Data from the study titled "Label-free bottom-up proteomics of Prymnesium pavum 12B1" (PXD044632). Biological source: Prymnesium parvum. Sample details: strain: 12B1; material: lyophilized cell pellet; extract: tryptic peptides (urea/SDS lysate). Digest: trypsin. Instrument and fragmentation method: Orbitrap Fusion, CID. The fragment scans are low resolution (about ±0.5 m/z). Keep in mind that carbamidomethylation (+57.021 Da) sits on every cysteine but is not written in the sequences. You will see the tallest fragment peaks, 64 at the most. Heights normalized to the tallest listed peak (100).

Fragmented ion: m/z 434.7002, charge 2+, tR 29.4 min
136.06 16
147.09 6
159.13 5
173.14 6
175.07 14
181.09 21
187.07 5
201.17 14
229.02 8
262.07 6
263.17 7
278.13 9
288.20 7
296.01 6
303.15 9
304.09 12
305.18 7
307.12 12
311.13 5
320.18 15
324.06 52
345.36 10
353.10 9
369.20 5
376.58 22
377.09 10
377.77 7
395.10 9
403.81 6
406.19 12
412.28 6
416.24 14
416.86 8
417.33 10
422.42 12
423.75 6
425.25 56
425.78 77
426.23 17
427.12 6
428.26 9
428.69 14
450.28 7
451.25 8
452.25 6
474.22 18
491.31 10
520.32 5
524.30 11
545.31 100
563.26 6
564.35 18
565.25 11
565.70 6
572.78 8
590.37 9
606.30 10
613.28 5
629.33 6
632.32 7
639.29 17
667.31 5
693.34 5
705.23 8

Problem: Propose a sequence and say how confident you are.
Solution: YCAEGLR
Reliability: secure

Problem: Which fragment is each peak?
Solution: y1 +R at 175.07; y2 +L at 288.20; y4 +EG at 474.22; y5 +A at 545.31; y6 +C at 705.23; y6^2+ at 353.10; b2 +YC at 324.06; b3 +A at 395.10; b4 +E at 524.30; b3-H2O at 377.09; b5-H2O at 563.26; a2 at 296.01; p-H2O^2+ at 425.78